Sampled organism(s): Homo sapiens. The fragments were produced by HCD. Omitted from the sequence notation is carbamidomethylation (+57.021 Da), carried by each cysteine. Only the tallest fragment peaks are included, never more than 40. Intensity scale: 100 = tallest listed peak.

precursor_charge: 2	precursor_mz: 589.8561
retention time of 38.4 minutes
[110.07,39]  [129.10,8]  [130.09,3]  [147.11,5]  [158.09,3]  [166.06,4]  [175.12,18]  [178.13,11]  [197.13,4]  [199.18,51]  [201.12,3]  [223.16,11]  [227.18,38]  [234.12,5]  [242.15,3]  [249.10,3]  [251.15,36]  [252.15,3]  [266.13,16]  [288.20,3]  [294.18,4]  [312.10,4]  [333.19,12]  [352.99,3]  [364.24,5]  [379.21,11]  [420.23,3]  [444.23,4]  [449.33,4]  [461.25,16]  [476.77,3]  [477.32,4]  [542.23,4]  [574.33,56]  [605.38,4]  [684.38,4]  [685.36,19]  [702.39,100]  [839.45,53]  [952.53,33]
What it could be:
#1 ILLHQLQSAR: confident, 99%
Elemental formula: C52H91N17O14
Cleavages seen: 7 of 9
Protein: 2'-5'-oligoadenylate synthase 2 (OAS2, P29728)
Position in protein: 279-288
Observed mass: 1177.698 Da
Order taken from the database: S8-A9
Peak identities:
175.12: y1+
333.19: y3+
461.25: y4+
574.33: y5+
702.39: y6+
839.45: y7+
420.23: y7++
952.53: y8+
476.77: y8++
227.18: b2+
477.32: b4+
605.38: b5+
158.09: y1-NH3+
444.23: y4-NH3+
684.38: y6-H2O+
685.36: y6-NH3+
294.18: b5-H2O++
199.18: a2+
449.33: a4+
223.16: int LH-CO
242.15: int QL
251.15: int LH
266.13: int HQ
364.24: int LLH
379.21: int LHQ
110.07: imm(H)